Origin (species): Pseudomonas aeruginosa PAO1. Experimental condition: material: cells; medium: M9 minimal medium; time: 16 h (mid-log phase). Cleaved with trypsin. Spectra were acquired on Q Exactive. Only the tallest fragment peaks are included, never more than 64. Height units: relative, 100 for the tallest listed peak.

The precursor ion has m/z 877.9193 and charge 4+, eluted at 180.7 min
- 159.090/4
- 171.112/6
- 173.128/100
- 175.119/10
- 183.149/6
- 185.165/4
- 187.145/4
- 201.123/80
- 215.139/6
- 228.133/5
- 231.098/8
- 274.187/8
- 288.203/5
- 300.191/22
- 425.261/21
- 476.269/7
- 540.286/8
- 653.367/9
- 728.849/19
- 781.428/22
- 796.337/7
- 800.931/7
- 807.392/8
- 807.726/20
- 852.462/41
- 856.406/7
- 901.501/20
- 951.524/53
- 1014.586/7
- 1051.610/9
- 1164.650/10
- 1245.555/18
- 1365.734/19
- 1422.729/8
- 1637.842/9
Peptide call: TVVADNC[+57.0215]DC[+57.0215]GASHDTLGVLTEENVVAQLDHLR, fairly confident
Bonds covered: 12 of 31
From protein: Carbonic anhydrase (PA0102, Q9I730)
Protein positions: 152-183
Species: Pseudomonas aeruginosa
Observed mass: 3507.648 Da
Fragment assignments:
- 159.090/4 = ?
- 171.112/6 = int VA
- 173.128/100 = a2
- 175.119/10 = y1
- 183.149/6 = ?
- 185.165/4 = ?
- 187.145/4 = int TL-CO
- 201.123/80 = b2
- 215.139/6 = int TL
- 228.133/5 = ?
- 231.098/8 = int TE
- 274.187/8 = ?
- 288.203/5 = y2
- 300.191/22 = b3
- 425.261/21 = y3
- 476.269/7 = y8^2+
- 540.286/8 = y4
- 653.367/9 = y5
- 728.849/19 = ?
- 781.428/22 = y6
- 796.337/7 = ?
- 800.931/7 = ?
- 807.392/8 = ?
- 807.726/20 = ?
- 852.462/41 = y7
- 856.406/7 = ?
- 901.501/20 = ?
- 951.524/53 = y8
- 1014.586/7 = ?
- 1051.610/9 = ?
- 1164.650/10 = y10
- 1245.555/18 = ?
- 1365.734/19 = ?
- 1422.729/8 = y12
- 1637.842/9 = ?